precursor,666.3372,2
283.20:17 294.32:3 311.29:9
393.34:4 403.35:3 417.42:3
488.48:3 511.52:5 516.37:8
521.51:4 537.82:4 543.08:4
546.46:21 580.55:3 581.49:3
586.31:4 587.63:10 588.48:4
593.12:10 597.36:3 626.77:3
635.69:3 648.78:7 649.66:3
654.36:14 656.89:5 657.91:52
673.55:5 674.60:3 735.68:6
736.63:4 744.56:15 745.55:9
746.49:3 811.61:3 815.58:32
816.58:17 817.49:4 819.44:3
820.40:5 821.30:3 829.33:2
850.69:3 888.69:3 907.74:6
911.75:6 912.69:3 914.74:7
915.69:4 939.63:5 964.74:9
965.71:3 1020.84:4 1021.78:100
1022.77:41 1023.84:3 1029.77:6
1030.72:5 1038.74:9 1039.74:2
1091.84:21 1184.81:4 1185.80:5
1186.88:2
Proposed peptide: FYGGGDTLQVFK (0.99)
Modified residues: none
Chemical formula: C63H90N14O18
Mass error: +3.1 ppm
Bonds covered: 10 of 11
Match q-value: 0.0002
Species: Selaginella moellendorffii
Assigned peaks: 311.29 -> b2 | 393.34 -> y3 | 511.52 -> y10++ | 521.51 -> y4 | 593.12 -> y11++ | 597.36 -> b6 | 735.68 -> y6 | 736.63 -> y6 isotope | 811.61 -> b8 | 850.69 -> y7 | 907.74 -> y8 | 939.63 -> b9 | 964.74 -> y9 | 965.71 -> y9 isotope | 1021.78 -> y10 | 1022.77 -> y10 isotope | 1038.74 -> b10 | 1039.74 -> b10 isotope | 1184.81 -> y11 | 1185.80 -> b11 | 1186.88 -> b11 isotope

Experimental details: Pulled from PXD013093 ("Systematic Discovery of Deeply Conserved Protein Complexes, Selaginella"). Sample species: Selaginella moellendorffii. Sample details: run type: fraction series; material: green tissue; extract: native protein extract, size exclusion chromatography; fraction: SEC fraction 23. The proteins underwent trypsin digestion. Mass spectrometer: Orbitrap Fusion Lumos. Fragment masses are of low resolution, good to about 0.5 m/z.